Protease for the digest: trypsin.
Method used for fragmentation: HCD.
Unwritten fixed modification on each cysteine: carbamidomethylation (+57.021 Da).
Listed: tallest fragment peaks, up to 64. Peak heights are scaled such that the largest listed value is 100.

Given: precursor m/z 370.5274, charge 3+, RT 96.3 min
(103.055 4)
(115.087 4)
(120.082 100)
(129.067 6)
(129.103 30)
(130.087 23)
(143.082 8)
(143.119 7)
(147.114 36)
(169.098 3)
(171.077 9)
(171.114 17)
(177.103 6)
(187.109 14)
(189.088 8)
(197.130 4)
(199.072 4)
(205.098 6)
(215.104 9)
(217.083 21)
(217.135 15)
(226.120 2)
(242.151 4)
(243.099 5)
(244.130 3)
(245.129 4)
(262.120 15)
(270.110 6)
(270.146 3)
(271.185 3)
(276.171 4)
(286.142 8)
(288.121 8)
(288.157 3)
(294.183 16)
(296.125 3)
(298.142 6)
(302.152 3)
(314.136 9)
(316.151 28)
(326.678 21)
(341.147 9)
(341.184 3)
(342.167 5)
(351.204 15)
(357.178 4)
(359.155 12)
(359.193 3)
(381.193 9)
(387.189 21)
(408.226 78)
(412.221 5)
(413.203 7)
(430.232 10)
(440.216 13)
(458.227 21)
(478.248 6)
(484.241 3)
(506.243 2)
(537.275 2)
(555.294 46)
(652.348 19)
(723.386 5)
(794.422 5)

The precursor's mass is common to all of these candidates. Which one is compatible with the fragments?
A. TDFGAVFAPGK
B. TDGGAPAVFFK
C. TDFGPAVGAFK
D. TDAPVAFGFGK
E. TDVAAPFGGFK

Candidate E.

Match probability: 99%
Matched peaks: 115.087 is int AA-CO, 120.082 is imm. F, 129.103 is y(1)-H2O, 130.087 is y(1)-NH3, 143.082 is int AA, 143.119 is int VA-CO, 147.114 is y(1), 169.098 is int AP, 171.114 is int VA, 177.103 is int FG-CO, 187.109 is int DV-CO, 189.088 is a(2), 199.072 is b(2)-H2O, 205.098 is int FG, 215.104 is int DV, 217.083 is b(2), 217.135 is int PF-CO, 242.151 is int VAA, 245.129 is int PF, 262.120 is int FGG, 276.171 is y(2)-H2O, 286.142 is int DVA, 288.157 is a(3), 294.183 is y(2), 298.142 is b(3)-H2O, 302.152 is int PFG, 316.151 is b(3), 326.678 is y(6)²⁺, 351.204 is y(3), 357.178 is int DVAA, 359.193 is a(4), 387.189 is b(4), 408.226 is y(4), 430.232 is a(5), 440.216 is b(5)-H2O, 458.227 is b(5), 506.243 is int PFGGF, 537.275 is b(6)-H2O, 555.294 is y(5), 652.348 is y(6), 723.386 is y(7), 794.422 is y(8)